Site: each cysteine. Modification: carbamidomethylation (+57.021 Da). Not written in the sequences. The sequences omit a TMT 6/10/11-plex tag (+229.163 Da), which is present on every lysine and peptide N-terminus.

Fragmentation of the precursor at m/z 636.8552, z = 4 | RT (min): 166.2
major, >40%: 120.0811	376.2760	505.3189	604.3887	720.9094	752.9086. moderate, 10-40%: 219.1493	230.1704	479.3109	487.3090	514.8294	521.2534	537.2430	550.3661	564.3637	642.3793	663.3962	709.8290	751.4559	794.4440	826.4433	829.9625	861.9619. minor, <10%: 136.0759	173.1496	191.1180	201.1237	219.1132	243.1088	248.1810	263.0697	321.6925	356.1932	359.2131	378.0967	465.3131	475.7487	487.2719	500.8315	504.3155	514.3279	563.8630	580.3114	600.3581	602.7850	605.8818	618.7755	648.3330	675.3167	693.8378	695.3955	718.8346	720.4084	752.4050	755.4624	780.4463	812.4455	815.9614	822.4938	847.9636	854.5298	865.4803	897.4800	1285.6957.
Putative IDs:
1) EQLKAVM(ox)DDFAAFVEK - 99%
Modified residues: oxidation on M7
Molecular formula: C107[13C]12H189N22[15N]3O33S
Theoretical neutral mass: 2543.3914 Da
Precursor mass error: +0.1 ppm
Matched intensity: 64%
Protein: Albumin (ALB, P02768)
Position in protein: 566-581
Measured neutral mass: 2543.392 Da
Order not shown by the fragments: M7-D8
Identified fragments: 120.0811 (Imm-F); 191.1180 (internal FA-CO); 219.1132 (internal FA); 230.1704 (cleaved tag); 263.0697 (internal M(ox)D); 359.2131 (b1); 376.2760 (y1); 378.0967 (internal M(ox)DD); 479.3109 (b4^2+); 487.2719 (b2); 487.3090 (y2-H2O); 505.3189 (y2); 514.8294 (b5^2+); 564.3637 (b6^2+); 600.3581 (b3); 604.3887 (y3); 695.3955 (b8^2+); 751.4559 (y4); 752.9086 (b9^2+); 822.4938 (y5); 826.4433 (b10^2+); 861.9619 (b11^2+); 897.4800 (b12^2+)

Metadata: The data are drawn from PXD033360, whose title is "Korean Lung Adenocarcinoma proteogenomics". Sample species: Homo sapiens. The sample: material: lung tissue; clinical group: never-smoker lung adenocarcinoma without EGFR or ALK alteration; extract: tryptic peptides, high-pH reversed-phase fraction, global proteome; fraction: 19. Digested with trypsin. MS instrument: Q Exactive | fragmentation: HCD.